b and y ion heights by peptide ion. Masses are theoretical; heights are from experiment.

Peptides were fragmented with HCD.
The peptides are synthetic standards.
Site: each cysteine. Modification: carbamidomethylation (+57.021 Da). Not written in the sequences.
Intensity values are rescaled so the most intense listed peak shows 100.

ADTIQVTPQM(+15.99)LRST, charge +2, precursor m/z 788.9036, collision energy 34
187.071:20.57% (b2)
288.119:100.00% (b3)
363.199:13.70% (y3)
401.203:18.64% (b4)
424.718:12.72% (y7++)
475.242:2.42% (y8++)
476.283:11.11% (y4)
529.262:11.54% (b5)
623.318:7.27% (y5)
628.330:5.41% (b6)
729.375:3.55% (b13++)
729.378:3.55% (b7)
751.377:5.18% (y6)
848.429:94.24% (y7)
949.477:76.27% (y8)
1048.546:46.48% (y9)
1176.604:34.38% (y10)
1289.688:2.08% (y11)

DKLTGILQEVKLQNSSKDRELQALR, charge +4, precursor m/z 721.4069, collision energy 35
175.119:51.86% (y1)
244.129:90.09% (b2)
258.145:3.02% (b5++)
288.203:3.85% (y2)
357.213:53.81% (b3)
359.240:3.15% (y3)
371.229:6.90% (b7++)
435.258:1.49% (b8++)
443.267:33.15% (y7++)
458.261:12.05% (b4)
487.299:3.49% (y4)
500.780:4.44% (y8++)
515.282:6.29% (b5)
515.609:1.13% (y13+++)
553.304:3.92% (y14+++)
564.828:3.37% (y9++)
596.003:18.27% (y15+++)
600.383:14.06% (y5)
608.344:6.25% (y10++)
628.358:15.44% (b17+++)
628.366:15.44% (b6)
629.025:11.32% (y16+++)
651.860:15.69% (y11++)
666.700:4.82% (b18+++)
672.039:6.29% (y17+++)
708.881:38.31% (y12++)
714.726:11.57% (y18+++)
718.734:1.74% (b19+++)
729.425:4.46% (y6)
752.420:53.32% (y19+++)
772.911:59.52% (y13++)
790.115:9.15% (y20+++)
799.443:2.79% (b21+++)
809.122:44.17% (y21+++)
829.453:100.00% (y14++)
842.805:83.30% (y22+++)
869.509:7.06% (b8)
880.499:31.40% (y23+++)
885.526:20.37% (y7)
893.500:78.96% (y15++)
943.034:46.22% (y16++)
998.552:11.51% (b9)
999.547:12.74% (b18++)
1000.553:2.02% (y8)
1007.556:56.98% (y17++)
1071.585:52.25% (y18++)
1097.620:2.06% (b10)
1128.127:31.74% (y19++)
1128.648:37.57% (y9)
1184.669:1.84% (y20++)
1213.180:5.13% (y21++)

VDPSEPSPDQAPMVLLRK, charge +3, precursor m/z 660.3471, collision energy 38
147.113:7.04% (y1)
215.103:10.27% (b2)
303.214:3.95% (y2)
312.155:1.26% (b3)
416.298:8.33% (y3)
428.775:16.96% (y7++)
464.294:1.57% (y8++)
528.230:2.94% (b5)
528.323:1.26% (y9++)
529.382:17.54% (y4)
585.837:2.29% (y10++)
628.450:23.29% (y5)
634.363:22.00% (y11++)
677.879:5.76% (y12++)
726.406:10.28% (y13++)
759.491:17.63% (y6)
856.544:100.00% (y7)
927.581:20.91% (y8)
1055.639:12.00% (y9)
1170.666:4.98% (y10)
1267.719:12.46% (y11)
1354.751:3.51% (y12)
1451.804:5.94% (y13)

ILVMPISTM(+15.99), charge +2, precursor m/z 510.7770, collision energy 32
166.053:100.00% (y1)
227.175:70.61% (b2)
267.101:42.33% (y2)
326.244:27.34% (b3)
354.133:15.70% (y3)
564.270:36.25% (y5)

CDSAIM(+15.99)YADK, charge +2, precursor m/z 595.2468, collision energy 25
147.113:9.01% (y1)
262.140:21.23% (y2)
276.065:79.54% (b2)
333.177:18.23% (y3)
363.097:36.96% (b3)
378.683:2.85% (y6++)
414.202:1.67% (y7++)
434.134:21.40% (b4)
457.718:3.59% (y8++)
496.240:32.67% (y4)
515.232:0.78% (y9++)
547.218:10.90% (b5)
643.276:63.53% (y5)
694.253:6.22% (b6)
756.360:62.84% (y6)
827.397:39.21% (y7)
857.317:3.24% (b7)
914.429:100.00% (y8)
928.354:4.01% (b8)
1029.456:21.19% (y9)
1043.381:2.82% (b9)

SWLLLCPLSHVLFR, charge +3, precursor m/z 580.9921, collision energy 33
175.119:6.45% (y1)
218.139:4.70% (y3++)
274.119:98.88% (b2)
322.187:11.99% (y2)
387.203:35.94% (b3)
435.271:6.43% (y3)
484.787:46.34% (y8++)
500.287:4.99% (b4)
564.803:54.88% (y9++)
621.345:17.09% (y10++)
671.399:6.20% (y5)
677.887:18.77% (y11++)
734.429:17.53% (y12++)
758.431:24.67% (y6)
871.515:5.41% (y7)
968.568:100.00% (y8)
1128.598:19.90% (y9)

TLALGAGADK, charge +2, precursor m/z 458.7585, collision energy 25
147.113:9.20% (y1)
215.139:42.75% (b2)
286.176:24.02% (b3)
351.693:1.52% (y8++)
390.198:3.17% (y4)
399.260:2.20% (b4)
408.235:3.86% (y9++)
461.235:2.46% (y5)
518.257:31.76% (y6)
631.341:31.18% (y7)
702.378:100.00% (y8)
815.462:2.88% (y9)

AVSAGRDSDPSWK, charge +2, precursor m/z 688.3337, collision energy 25
147.113:4.23% (y1)
171.113:1.20% (b2)
258.145:0.55% (b3)
333.192:6.35% (y2)
420.224:1.32% (y3)
517.277:95.61% (y4)
522.241:0.42% (b11++)
542.305:0.41% (b6)
559.765:0.50% (y10++)
603.281:3.11% (y11++)
615.281:1.03% (b12++)
632.304:0.43% (y5)
652.815:0.51% (y12++)
657.331:2.54% (b7)
719.336:2.19% (y6)
834.363:0.57% (y7)
859.390:100.00% (b9)
956.443:0.74% (b10)
1043.475:5.26% (b11)
1047.485:0.50% (y9)
1205.555:1.81% (y11)
1229.555:5.60% (b12)

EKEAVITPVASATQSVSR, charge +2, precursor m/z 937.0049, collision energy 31
175.119:6.52% (y1)
258.145:14.89% (b2)
262.151:3.61% (y2)
387.187:13.96% (b3)
458.225:7.60% (b4)
557.293:13.05% (b5)
670.377:11.55% (b6)
771.425:7.24% (b7)
835.427:6.44% (y8)
906.464:11.22% (y9)
1005.532:3.73% (y10)
1102.585:100.00% (y11)
1203.633:60.45% (y12)
1316.717:52.49% (y13)
1415.785:12.93% (y14)
1486.822:10.62% (y15)
1615.865:4.63% (y16)

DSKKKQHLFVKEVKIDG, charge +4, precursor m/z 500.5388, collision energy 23
191.066:63.04% (y2)
203.066:9.63% (b2)
304.150:5.64% (y3)
330.682:12.73% (y6++)
358.208:10.75% (b6++)
394.729:19.57% (y7++)
426.738:13.70% (b7++)
428.915:9.57% (y11+++)
432.245:15.11% (y4)
444.263:6.99% (y8++)
447.266:33.91% (b11+++)
483.280:18.91% (b8++)
490.281:66.26% (b12+++)
514.300:18.62% (y13+++)
517.798:10.46% (y9++)
523.303:10.49% (b13+++)
531.314:35.84% (y5)
556.814:28.22% (b9++)
556.998:25.12% (y14+++)
566.002:21.89% (b14+++)
574.340:11.47% (y10++)
599.696:41.65% (y15+++)
603.696:39.87% (b15+++)
606.348:100.00% (b10++)
628.707:7.37% (y16+++)
642.039:6.85% (b16+++)
642.869:7.81% (y11++)
660.356:44.65% (y6)
670.396:37.48% (b11++)

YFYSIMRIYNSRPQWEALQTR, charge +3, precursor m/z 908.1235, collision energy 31
175.119:87.60% (y1)
276.167:13.01% (y2)
311.139:92.33% (b2)
359.198:9.20% (y6++)
474.202:17.96% (b3)
561.234:17.85% (b4)
564.793:21.14% (y9++)
588.346:60.79% (y5)
642.844:11.15% (y10++)
686.360:61.18% (y11++)
717.389:22.11% (y6)
743.381:21.02% (y12++)
797.895:50.49% (b12++)
881.455:38.06% (y14++)
903.468:69.48% (y7)
961.460:15.30% (b7)
1003.491:12.74% (b15++)
1031.527:25.02% (y8)
1068.012:39.77% (b16++)
1074.544:24.17% (b8)
1103.531:35.74% (b17++)
1128.580:100.00% (y9)
1160.073:28.61% (b18++)
1274.626:20.35% (b20++)

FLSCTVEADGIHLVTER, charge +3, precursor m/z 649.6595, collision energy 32
175.119:36.87% (y1)
261.160:84.81% (b2)
304.162:3.80% (y2)
348.192:16.77% (b3)
377.714:32.37% (y6++)
405.209:45.68% (y3)
462.767:34.59% (y8++)
504.278:57.13% (y4)
520.280:6.18% (y9++)
555.799:33.23% (y10++)
617.362:59.77% (y5)
620.320:71.78% (y11++)
669.854:46.70% (y12++)
720.378:69.92% (y13++)
722.350:5.05% (b13++)
754.421:100.00% (y6)
800.393:27.93% (y14++)
843.909:83.35% (y15++)
867.505:12.47% (y7)
900.451:4.17% (y16++)
924.526:64.99% (y8)
1039.553:53.22% (y9)
1110.590:61.72% (y10)
1239.633:88.92% (y11)
1338.701:19.42% (y12)
1439.749:14.12% (y13)

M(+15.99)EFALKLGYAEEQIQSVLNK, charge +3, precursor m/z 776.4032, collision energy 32
147.113:27.20% (y1)
261.156:78.56% (y2)
277.085:74.95% (b2)
374.240:77.34% (y3)
401.245:4.98% (y7++)
424.154:76.71% (b3)
473.308:26.12% (y4)
495.191:40.31% (b4)
535.273:5.35% (b9++)
560.340:78.91% (y5)
608.275:30.37% (b5)
635.313:13.10% (b11++)
688.399:100.00% (y6)
699.834:17.72% (b12++)
736.370:8.04% (b6)
763.863:18.86% (b13++)
801.483:71.78% (y7)
820.405:6.27% (b14++)
849.454:17.26% (b7)
860.467:22.57% (y15++)
906.475:18.44% (b8)
917.009:12.18% (y16++)
929.541:39.65% (y8)
952.528:13.83% (y17++)
1026.062:17.54% (y18++)
1058.584:36.18% (y9)
1069.539:15.89% (b9)
1140.576:11.13% (b10)
1187.627:23.74% (y10)
1258.664:18.85% (y11)
1269.618:12.14% (b11)
1398.661:10.76% (b12)
1421.727:5.94% (y12)
1478.749:16.36% (y13)
1591.833:7.51% (y14)